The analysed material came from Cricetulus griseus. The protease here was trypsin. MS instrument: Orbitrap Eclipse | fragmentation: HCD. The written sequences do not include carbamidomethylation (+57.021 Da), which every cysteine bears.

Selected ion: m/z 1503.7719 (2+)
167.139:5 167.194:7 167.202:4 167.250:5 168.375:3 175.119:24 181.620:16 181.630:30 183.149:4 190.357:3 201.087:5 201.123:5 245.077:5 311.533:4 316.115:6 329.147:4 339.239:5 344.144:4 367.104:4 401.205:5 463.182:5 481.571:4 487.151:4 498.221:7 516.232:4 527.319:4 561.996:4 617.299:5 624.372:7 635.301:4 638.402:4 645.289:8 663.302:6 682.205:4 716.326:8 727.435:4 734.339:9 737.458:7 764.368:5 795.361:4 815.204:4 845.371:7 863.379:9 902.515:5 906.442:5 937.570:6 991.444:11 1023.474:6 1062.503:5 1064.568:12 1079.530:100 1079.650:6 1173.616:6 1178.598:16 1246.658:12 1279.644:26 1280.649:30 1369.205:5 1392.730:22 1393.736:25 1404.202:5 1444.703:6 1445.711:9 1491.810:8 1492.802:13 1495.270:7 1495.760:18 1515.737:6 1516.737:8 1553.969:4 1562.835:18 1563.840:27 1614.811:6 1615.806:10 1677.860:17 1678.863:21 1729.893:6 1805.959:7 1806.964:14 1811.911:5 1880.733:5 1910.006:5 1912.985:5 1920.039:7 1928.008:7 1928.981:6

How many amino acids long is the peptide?
It has 27 residues.

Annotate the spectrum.
y1+ +R 175.119
y5+ 617.299
y6+ +F 764.368
y9+ +PAF 1079.530
y10+ +V 1178.598
y11+ +T 1279.644
y12+ +I 1392.730
y13+ +V 1491.810
y14+ +A 1562.835
y15+ +D 1677.860
y16+ +K 1805.959
b2+ +SL 201.123
b4+ +AE 401.205
b5+ +D 516.232
b6+ +F 663.302
b7+ +A 734.339
b8+ +E 863.379
b9+ +Q 991.444
b13+ 1444.703
b14+ +A 1515.737
b15+ +V 1614.811
b18+ +ITV 1928.008
y9-NH3+ 1062.503
b5-H2O+ 498.221
b6-H2O+ 645.289
b7-H2O+ 716.326
b8-H2O+ 845.371
b17-NH3+ 1811.911
b18-H2O+ 1910.006
a6+ 635.301
prec-NH3++ 1495.270
internal AE 201.087
internal ED 245.077
internal AED 316.115
internal AEQ 329.147
internal PIK 339.239
internal AEDF 463.182
internal PIKDAV 624.372
y11+ iso1 1280.649
y12+ iso1 1393.736
b13+ iso1 1445.711
y13+ iso1 1492.802
prec-NH3++ iso1 1495.760
b14+ iso1 1516.737
y14+ iso1 1563.840
b15+ iso1 1615.806
y15+ iso1 1678.863
y16+ iso1 1806.964

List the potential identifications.
1. SLAEDFAEQPIKDAVITVPAFFNQAER: 99%

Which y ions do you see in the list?
y1, y5, y6, y9, y10, y11, y12, y13, y14, y15 and y16.